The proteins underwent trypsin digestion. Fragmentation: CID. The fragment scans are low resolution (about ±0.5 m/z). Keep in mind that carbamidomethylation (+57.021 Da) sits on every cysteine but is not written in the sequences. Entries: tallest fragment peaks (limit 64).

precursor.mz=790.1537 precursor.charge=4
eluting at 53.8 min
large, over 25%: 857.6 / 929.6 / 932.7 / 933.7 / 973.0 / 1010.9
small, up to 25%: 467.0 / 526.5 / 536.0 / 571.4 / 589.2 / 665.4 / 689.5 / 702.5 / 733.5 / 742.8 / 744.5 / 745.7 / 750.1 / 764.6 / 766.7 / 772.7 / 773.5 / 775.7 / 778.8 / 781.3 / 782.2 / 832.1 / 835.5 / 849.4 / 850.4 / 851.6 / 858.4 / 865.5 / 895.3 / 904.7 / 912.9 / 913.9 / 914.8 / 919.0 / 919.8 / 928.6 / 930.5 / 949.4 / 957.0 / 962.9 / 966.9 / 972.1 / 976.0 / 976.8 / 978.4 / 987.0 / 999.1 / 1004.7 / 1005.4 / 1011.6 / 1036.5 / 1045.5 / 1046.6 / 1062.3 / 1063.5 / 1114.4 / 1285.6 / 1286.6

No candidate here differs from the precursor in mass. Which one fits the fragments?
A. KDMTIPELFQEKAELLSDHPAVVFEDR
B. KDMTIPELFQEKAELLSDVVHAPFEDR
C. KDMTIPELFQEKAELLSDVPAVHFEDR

KDMTIPELFQEKAELLSDHPAVVFEDR (A). The b and y ions that match come to 21 for A, 15 for B and 14 for C.

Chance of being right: 99%
Ion assignments: y5+ 665.4; y6+ 764.6; y7+ 835.5; y8+ 932.7; y8++ 467.0; y15++ 849.4; y22++ 1285.6; y22+++ 857.6; y26+++ 1010.9; b5+ 589.2; b13++ 766.7; b18++ 1045.5; b22+++ 832.1; b25+++ 957.0; b5-H2O+ 571.4; y16++ or b24+++ 913.9; b8+ or y24+++ 928.6; y17++ or b17-H2O++ 978.4